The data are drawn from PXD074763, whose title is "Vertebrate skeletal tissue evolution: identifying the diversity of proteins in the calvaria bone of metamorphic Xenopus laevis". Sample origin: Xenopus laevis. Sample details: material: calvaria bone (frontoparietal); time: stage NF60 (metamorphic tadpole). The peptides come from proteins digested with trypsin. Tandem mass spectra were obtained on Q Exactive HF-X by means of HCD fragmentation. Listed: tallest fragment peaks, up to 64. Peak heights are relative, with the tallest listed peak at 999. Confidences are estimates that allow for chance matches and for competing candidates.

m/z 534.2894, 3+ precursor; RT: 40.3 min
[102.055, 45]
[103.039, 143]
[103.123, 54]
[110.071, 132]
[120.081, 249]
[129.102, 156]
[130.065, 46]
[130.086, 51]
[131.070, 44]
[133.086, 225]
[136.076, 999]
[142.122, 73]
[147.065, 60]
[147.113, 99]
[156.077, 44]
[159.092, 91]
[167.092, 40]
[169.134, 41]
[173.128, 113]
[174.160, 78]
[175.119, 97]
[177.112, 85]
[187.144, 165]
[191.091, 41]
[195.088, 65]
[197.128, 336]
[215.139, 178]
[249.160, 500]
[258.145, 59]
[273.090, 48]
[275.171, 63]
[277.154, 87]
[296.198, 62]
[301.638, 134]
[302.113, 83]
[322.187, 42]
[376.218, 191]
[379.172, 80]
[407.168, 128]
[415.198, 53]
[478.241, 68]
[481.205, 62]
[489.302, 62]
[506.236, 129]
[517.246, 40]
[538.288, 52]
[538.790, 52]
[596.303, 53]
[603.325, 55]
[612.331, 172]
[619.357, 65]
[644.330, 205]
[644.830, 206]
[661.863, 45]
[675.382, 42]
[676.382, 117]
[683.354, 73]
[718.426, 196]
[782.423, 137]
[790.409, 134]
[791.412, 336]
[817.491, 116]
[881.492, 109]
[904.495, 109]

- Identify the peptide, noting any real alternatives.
  ITVPDGHVVM[Oxidation]LTFR
Assignment confidence: high

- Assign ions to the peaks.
  197.128,b(2)-H2O+
120.081,immonium F
644.830,y(11)++ 13C
644.330,y(11)++
718.426,y(6)-CH4SO+
215.139,b(2)+
612.331,y(11)-CH4SO++
187.144,a(2)+
782.423,y(6)+
110.071,immonium H
506.236,internal PDGHV
407.168,internal PDGH
817.491,y(7)-CH4SO+
881.492,y(7)+
175.119,y(1)+
683.354,y(5)+
619.357,y(5)-CH4SO+
296.198,b(3)-H2O+
538.790,y(9)++ 13C
538.288,y(9)++
322.187,y(2)+
Apparently also in the isolation window: YLDWITQK [z=2] - y(1)+ 147.113, y(2)+ 275.171, b(2)+ 277.154, y(3)+ 376.218, y(4)+ 489.302, y(5)+ 675.382, y(6)+ 790.409